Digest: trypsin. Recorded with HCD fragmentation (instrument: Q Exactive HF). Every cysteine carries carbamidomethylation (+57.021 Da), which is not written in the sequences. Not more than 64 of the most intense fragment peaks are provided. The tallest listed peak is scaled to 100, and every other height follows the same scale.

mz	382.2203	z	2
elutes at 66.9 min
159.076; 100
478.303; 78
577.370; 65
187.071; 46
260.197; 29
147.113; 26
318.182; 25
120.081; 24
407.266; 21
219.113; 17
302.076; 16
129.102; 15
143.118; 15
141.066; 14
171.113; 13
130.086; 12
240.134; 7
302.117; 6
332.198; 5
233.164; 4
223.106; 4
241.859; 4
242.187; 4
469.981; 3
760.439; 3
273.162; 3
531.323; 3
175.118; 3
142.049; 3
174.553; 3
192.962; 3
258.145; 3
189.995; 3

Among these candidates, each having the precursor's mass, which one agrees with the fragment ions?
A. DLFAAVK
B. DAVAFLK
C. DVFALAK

Select B (DAVAFLK). How many b and y ions does each candidate match? 1 for A, 6 for B and 1 for C.

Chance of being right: 99%
Explained peaks: 147.113 (y_1); 260.197 (y_2); 407.266 (y_3); 478.303 (y_4); 577.370 (y_5); 187.071 (b_2); 129.102 (y_1-H2O); 130.086 (y_1-NH3); 242.187 (y_2-H2O); 159.076 (a_2); 258.145 (a_3); 143.118 (AV-CO internal); 171.113 (AV internal); 219.113 (AF internal); 318.182 (VAF internal); 332.198 (AFL internal); 120.081 (Imm-F)